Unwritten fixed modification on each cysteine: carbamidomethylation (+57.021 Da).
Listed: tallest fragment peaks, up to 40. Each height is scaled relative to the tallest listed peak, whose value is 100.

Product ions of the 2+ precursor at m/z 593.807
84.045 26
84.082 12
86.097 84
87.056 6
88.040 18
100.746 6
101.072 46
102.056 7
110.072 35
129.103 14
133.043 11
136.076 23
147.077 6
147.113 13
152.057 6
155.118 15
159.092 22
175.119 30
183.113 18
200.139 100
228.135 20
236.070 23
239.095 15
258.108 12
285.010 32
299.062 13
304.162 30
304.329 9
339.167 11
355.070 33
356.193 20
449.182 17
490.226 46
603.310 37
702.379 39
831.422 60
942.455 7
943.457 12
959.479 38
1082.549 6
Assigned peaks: {"y1": 175.119, "y2": 304.162, "y4": 490.226, "y5": 603.310, "y6": 702.379, "y7": 831.422, "y8": 959.479, "b2": 228.135, "b3": 356.193, "y8-NH3": 942.455, "b3-NH3": 339.167, "a1": 87.056, "a2": 200.139, "internal QE": 258.108, "Imm-E-H2O": 84.045, "Imm-L/I": 86.097, "Imm-Q": 101.072, "Imm-E": 102.056}
Candidate sequences:
1) NLQEVIGEER (confidence 99%)
Mods: none | Calculated mass: 1185.5990 Da | Share of listed intensity explained: 63% | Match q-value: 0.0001 | Precursor neutral mass: 1185.599 Da

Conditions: The proteins underwent trypsin digestion. Acquired on Q Exactive.